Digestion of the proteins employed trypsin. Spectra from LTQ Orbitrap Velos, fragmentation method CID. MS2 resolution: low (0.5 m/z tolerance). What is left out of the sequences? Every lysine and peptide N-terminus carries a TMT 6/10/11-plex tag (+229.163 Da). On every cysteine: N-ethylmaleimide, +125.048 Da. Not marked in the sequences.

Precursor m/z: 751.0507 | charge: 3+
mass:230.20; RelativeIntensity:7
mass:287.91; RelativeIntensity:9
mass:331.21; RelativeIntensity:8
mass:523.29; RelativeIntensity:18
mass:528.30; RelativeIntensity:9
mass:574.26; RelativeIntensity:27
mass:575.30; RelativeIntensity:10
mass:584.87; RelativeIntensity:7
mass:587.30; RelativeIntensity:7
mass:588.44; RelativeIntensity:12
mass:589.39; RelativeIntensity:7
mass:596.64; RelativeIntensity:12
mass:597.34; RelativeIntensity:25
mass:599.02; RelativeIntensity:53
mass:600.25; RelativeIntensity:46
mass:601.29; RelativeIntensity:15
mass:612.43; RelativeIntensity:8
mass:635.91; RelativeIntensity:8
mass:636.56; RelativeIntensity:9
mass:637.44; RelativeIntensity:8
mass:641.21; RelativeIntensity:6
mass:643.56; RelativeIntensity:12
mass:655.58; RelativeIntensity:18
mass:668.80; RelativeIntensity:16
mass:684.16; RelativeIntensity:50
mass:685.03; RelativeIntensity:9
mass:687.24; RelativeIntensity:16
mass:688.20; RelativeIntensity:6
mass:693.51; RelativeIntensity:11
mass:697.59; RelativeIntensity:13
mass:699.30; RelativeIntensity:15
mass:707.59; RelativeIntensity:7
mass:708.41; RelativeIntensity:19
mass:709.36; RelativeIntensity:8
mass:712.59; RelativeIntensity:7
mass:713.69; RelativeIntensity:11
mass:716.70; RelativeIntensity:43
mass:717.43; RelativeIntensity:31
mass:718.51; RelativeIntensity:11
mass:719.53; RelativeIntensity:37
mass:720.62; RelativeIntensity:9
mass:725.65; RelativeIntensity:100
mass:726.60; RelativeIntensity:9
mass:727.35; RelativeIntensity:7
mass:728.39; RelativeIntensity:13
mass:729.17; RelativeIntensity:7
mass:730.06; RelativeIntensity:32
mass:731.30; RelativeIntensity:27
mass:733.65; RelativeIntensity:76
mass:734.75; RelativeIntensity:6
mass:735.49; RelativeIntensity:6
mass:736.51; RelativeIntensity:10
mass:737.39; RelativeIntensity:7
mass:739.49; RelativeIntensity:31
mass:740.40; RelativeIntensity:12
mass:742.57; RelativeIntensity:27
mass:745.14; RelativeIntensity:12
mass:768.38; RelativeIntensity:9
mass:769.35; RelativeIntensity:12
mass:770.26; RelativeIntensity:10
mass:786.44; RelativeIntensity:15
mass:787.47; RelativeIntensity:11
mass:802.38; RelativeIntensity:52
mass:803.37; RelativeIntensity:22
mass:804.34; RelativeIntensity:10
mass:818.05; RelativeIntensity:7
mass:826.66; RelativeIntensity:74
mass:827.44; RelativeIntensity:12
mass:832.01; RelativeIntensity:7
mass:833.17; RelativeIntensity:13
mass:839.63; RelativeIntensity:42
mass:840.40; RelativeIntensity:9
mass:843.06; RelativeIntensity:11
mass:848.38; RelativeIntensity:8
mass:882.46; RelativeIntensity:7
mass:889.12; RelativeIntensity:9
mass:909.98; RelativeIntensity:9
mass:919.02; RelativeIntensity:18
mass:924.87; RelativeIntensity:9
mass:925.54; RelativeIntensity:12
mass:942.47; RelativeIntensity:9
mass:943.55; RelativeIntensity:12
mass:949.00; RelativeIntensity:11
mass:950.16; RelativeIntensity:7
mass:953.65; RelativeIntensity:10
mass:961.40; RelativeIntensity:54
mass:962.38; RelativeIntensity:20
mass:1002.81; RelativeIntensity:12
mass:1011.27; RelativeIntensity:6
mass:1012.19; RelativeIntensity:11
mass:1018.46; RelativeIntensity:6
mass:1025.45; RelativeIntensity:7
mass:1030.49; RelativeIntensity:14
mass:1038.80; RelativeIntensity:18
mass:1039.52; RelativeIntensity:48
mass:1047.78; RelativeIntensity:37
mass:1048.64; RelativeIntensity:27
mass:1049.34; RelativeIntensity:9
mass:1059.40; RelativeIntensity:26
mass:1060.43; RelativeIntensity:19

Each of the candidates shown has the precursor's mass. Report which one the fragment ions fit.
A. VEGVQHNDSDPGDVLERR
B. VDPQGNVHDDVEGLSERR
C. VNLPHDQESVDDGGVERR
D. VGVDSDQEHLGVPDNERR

Final answer: D, VGVDSDQEHLGVPDNERR.

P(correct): 99%
Ions assigned:
331.21  y2
528.30  y9(2+)
574.26  y4
575.30  y4 iso1
599.02  b9(2+)
655.58  b10(2+)
684.16  b11(2+)
687.24  b5
688.20  b5 iso1
725.65  y12(2+)
733.65  b12(2+)
745.14  p-H2O(3+)
786.44  y6
802.38  b6
803.37  b6 iso1
826.66  y14(2+)
839.63  b14(2+)
942.47  y8
961.40  b16(2+)
1059.40  b8
1060.43  b8 iso1